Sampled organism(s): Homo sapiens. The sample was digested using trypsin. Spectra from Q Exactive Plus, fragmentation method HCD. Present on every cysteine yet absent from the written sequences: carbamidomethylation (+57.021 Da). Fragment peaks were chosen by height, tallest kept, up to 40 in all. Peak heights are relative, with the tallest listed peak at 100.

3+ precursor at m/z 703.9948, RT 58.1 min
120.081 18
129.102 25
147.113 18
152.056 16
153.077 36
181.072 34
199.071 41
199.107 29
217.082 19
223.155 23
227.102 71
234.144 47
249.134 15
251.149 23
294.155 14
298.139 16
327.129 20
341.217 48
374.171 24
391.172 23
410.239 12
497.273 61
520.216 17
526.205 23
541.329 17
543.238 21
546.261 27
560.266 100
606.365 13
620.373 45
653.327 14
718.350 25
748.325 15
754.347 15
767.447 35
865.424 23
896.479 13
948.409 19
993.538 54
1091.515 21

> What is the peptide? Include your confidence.
* [+43.0058]-HLNEIDLFHCIDPNDSK, 85%

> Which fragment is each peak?
y1+ +K 147.11 | y2+ +S 234.14 | y5+ +PND 560.27 | y8+ +CID 948.41 | y9++ +H 543.24 | b1+ +[+43.0058]-H 181.07 | b2+ +L 294.16 | b11++ 718.35 | y1-H2O+ 129.10 | b3-NH3+ 391.17 | b4-NH3+ 520.22 | b6-NH3+ 748.33 | b6-H2O++ 374.17 | a1+ 153.08 | internal DPN 327.13 | internal HCID 526.21 | Imm-F 120.08

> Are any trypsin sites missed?
The peptide contains none.

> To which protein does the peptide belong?
Prostaglandin E synthase 3 (PTGES3, Q15185), residues 49 to 65.